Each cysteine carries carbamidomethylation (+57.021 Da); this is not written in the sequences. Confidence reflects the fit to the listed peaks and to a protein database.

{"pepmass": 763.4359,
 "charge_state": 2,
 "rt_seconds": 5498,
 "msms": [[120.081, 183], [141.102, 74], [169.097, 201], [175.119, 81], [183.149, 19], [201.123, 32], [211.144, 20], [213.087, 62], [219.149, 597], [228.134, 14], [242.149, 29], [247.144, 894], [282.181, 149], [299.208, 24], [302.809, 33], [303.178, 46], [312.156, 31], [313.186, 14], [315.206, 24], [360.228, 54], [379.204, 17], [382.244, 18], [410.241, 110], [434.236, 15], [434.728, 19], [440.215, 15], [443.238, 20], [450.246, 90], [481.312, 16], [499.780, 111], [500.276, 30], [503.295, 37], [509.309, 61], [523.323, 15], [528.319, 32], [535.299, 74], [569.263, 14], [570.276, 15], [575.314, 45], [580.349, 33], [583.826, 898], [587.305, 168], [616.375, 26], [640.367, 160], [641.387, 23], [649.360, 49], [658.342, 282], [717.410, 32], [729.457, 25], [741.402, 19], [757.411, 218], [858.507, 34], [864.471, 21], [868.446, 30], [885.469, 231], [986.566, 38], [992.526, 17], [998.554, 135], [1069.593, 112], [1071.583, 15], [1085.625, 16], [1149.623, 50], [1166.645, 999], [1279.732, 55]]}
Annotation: y1 at 175.119 | y2 at 303.178 | y3 at 450.246 | y4 at 587.305 | y5 at 658.342 | y6 at 757.411 | y7 at 885.469 | y7++ at 443.238 | y8 at 998.554 | y8++ at 499.780 | y9 at 1069.593 | y9++ at 535.299 | y10 at 1166.645 | y10++ at 583.826 | y11 at 1279.732 | y11++ at 640.367 | b2 at 247.144 | b3 at 360.228 | b5 at 528.319 | y4-NH3 at 570.276 | y7-NH3 at 868.446 | y7-NH3++ at 434.728 | y10-NH3 at 1149.623 | y10-NH3++ at 575.314 | a2 at 219.149 | internal PA-CO at 141.102 | internal PA at 169.097 | internal IP-CO at 183.149 | internal IP at 211.144 | internal QV at 228.134 | internal LQ at 242.149 | internal IPA at 282.181 | internal ALQ at 313.186 | internal PALQ at 410.241 | internal PALQV at 509.309 | internal PALQVA at 580.349 | immonium F at 120.081
Interpretation: FVIPALQVAHFQR - almost certain, 99%
Chemical formula: C73H112N20O16
Calculated monoisotopic mass: 1524.8565 Da
Precursor mass error: +0.5 ppm
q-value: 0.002
Order taken from the database: F1-V2

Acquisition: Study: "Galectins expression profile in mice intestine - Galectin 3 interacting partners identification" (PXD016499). The sample material stems from Mus musculus. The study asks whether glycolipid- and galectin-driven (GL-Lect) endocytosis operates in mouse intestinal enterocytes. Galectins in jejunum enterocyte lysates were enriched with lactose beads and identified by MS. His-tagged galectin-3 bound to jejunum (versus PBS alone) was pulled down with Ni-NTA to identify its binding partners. Experimental condition: strain: C57BL/6; material: jejunum enterocytes. Protein cleavage by trypsin. Note that fragmentation was by HCD.